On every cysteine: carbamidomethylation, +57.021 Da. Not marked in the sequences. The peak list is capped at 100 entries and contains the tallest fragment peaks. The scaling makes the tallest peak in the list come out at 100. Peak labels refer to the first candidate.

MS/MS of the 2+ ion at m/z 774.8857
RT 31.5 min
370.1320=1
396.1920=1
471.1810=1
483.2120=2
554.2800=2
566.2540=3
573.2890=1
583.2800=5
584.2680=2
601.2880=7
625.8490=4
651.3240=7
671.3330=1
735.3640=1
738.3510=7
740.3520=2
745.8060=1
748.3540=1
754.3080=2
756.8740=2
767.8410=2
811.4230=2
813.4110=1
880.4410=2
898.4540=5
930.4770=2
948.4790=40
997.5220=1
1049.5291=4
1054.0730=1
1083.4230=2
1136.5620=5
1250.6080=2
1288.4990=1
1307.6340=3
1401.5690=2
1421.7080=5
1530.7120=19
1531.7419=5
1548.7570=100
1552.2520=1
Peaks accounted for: 651.3240 = y5, 738.3510 = y6, 948.4790 = y8, 1049.5291 = y9, 1136.5620 = y10, 1250.6080 = y11, 1307.6340 = y12, 601.2880 = b7, 811.4230 = b9, 898.4540 = b10, 930.4770 = y8-H2O, 396.1920 = b5-NH3, 483.2120 = b6-NH3, 583.2800 = b7-H2O, 584.2680 = b7-NH3, 880.4410 = b10-H2O, 1548.7570 = p
Interpretation: AGIGNSTPLSPFMEK (99%)
Formula: C68H109N17O22S | Monoisotopic mass: 1547.7654 Da | Bond coverage: 7 of 14 | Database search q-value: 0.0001 | Protein match: NAD-dependent epimerase/dehydratase domain-containing protein (PDIGIT_LOCUS2124, A0A9W4U4X2) | Residues: 326-340 | Taxon: Periconia digitata | Neutral mass: 1547.757 Da | Residues the ladder does not order: A1-I3, P8-L9, P11-K15

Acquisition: Organism: Periconia digitata. Sample conditions: strain: Y3 (CNCM I-4278); material: mycelium. Protein digestion was performed with trypsin. Instrument used: timsTOF Pro.